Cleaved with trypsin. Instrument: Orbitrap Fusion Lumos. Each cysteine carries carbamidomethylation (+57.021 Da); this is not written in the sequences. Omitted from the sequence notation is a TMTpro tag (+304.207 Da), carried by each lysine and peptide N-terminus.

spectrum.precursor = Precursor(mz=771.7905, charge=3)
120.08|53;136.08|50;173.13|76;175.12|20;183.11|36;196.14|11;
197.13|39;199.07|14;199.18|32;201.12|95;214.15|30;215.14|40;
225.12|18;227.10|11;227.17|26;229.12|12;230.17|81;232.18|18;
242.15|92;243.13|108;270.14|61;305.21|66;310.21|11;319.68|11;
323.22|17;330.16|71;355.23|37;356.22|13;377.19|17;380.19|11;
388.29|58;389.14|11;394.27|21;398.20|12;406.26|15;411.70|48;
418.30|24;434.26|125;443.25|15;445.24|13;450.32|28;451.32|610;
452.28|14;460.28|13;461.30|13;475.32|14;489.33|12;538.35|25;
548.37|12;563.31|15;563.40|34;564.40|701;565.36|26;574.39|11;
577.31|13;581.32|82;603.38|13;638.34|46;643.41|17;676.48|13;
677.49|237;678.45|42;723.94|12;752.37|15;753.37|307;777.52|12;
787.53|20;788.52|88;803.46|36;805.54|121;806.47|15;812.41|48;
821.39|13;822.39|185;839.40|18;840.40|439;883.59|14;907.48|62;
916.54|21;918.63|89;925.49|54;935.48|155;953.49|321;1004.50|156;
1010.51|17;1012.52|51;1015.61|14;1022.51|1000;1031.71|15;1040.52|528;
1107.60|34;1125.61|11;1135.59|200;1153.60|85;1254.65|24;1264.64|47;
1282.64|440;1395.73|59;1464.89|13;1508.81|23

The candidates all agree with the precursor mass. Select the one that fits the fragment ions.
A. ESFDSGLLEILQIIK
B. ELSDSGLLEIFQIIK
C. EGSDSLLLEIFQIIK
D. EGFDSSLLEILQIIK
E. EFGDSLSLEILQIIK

E. Matches (b and y ions) = 12 for A, 6 for B, 6 for C, 15 for D and 17 for E.

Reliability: firm, 99%
Peak assignments: 120.08 = immonium F, 173.13 = SL-CO internal, 183.11 = SL-H2O internal, 199.18 = IL-CO internal, 201.12 = SL internal, 214.15 = LQ-CO internal, 215.14 = LE-CO internal, 225.12 = LE-H2O internal, 227.17 = IL internal, 242.15 = LQ internal, 243.13 = LE internal, 305.21 = tag ion, 330.16 = SLE internal, 355.23 = ILQ internal, 356.22 = LEI internal, 406.26 = a1, 434.26 = b1, 443.25 = LSLE internal, 451.32 = y1, 563.31 = b2-H2O, 564.40 = y2, 581.32 = b2, 638.34 = b3, 677.49 = y3, 753.37 = b4, 787.53 = y4-H2O, 788.52 = y4-NH3, 805.54 = y4, 812.41 = a5, 822.39 = b5-H2O, 840.40 = b5, 918.63 = y5, 925.49 = a6, 935.48 = b6-H2O, 953.49 = b6, 1012.52 = a7, 1022.51 = b7-H2O, 1031.71 = y6, 1040.52 = b7, 1125.61 = a8, 1135.59 = b8-H2O, 1153.60 = b8, 1254.65 = a9, 1264.64 = b9-H2O, 1282.64 = b9, 1395.73 = b10, 1508.81 = b11